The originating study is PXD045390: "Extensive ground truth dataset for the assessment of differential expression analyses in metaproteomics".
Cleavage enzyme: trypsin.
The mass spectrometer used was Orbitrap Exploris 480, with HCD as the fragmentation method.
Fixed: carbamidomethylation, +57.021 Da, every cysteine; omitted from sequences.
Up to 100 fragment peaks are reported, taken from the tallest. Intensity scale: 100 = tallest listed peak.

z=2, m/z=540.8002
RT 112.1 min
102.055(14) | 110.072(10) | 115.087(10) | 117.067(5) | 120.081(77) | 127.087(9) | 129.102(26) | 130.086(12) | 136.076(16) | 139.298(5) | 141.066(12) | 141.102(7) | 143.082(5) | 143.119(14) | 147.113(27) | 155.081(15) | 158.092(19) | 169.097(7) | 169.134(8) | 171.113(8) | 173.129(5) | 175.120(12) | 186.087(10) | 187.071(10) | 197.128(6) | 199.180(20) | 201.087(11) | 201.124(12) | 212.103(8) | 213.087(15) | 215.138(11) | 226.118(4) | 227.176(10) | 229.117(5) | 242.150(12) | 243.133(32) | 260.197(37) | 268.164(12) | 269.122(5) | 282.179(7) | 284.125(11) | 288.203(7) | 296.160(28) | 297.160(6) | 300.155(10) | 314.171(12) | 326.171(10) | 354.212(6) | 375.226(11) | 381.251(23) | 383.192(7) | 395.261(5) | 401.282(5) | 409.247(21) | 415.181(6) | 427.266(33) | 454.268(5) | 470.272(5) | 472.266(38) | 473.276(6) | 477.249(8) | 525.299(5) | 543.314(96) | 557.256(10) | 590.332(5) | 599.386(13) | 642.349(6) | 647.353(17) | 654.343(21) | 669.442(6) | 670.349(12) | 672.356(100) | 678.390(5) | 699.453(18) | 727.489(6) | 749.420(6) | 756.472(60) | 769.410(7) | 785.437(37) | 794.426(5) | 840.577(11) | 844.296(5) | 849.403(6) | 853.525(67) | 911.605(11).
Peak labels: 147.11 is y1; 260.20 is y2; 375.23 is y3; 543.31 is y5; 672.36 is y6; 785.44 is y7; 296.16 is b3; 409.25 is b4; 129.10 is y1-H2O; 130.09 is y1-NH3; 454.27 is y4-H2O; 525.30 is y5-H2O; 654.34 is y6-H2O; 155.08 is a2; 268.16 is a3; 381.25 is a4; 284.13 is internal APD; 314.17 is internal LEA; 326.17 is internal PDL; 102.06 is Imm-E
Top hit: [Gln->pyro-Glu]-QALLEAPDLK
Certainty: 99%
Alternatives: none
PTMs: cyclisation to pyroglutamate on the N-terminus | Elemental formula: C49H81N11O16 | Precursor mass error: -0.4 ppm | Share of listed intensity explained: 39% | Bonds covered: 6 of 9 | Residues the ladder does not order: Q1-L3, A6-P7